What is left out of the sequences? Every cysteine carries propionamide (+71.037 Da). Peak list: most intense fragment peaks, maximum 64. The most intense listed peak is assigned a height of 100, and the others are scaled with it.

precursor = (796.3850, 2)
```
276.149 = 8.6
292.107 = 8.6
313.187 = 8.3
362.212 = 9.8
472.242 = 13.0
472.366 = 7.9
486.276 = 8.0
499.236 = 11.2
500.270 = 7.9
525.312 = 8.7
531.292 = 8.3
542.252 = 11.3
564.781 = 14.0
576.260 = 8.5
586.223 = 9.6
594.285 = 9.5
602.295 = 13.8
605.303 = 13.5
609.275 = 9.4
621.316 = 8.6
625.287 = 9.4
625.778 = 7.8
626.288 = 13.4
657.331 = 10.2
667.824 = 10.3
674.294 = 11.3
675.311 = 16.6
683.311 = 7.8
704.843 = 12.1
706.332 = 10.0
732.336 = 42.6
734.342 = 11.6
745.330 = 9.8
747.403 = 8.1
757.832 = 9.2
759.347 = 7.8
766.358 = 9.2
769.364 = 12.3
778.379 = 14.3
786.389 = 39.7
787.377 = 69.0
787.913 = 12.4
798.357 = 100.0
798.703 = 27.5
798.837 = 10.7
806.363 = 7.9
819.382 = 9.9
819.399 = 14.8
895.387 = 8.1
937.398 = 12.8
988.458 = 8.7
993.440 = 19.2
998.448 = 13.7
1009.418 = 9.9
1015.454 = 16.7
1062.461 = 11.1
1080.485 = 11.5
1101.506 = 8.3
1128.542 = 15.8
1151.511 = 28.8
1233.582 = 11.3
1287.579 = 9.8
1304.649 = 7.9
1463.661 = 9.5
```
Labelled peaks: 605.303 [y(5)], 734.342 [y(6) +E], 1463.661 [y(13)], 732.336 [y(13)(2+)], 313.187 [b(3) +KPS], 745.330 [b(7)], 1101.506 [b(10) +IEN], 1287.579 [b(11) +W], 542.252 [b(10)-18(2+)], 787.377 [p-18(2+)]
Top hit: KPSSETDIENWASK
P(correct): 0.99
PTMs: none; Elemental formula: C68H106N18O26; Calculated monoisotopic mass: 1590.7526 Da; Error: +1.8 ppm; Share of listed intensity explained: 21%; Bonds covered: 7 of 13; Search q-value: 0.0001; Protein: Rho GTPase-activating protein 39 (ARHGAP39, Q9C0H5); Residues: 687-700; Organism: Homo sapiens; Order taken from the database: P2-S3, S4-D7, A12-K14

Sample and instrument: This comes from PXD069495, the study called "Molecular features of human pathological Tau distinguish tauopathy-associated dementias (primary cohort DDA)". Organism: Homo sapiens. Experimental condition: material: cerebral cortex; clinical group: chronic traumatic encephalopathy; extract: sarkosyl-insoluble fraction. The proteins underwent trypsin digestion. Acquisition was done on timsTOF Pro.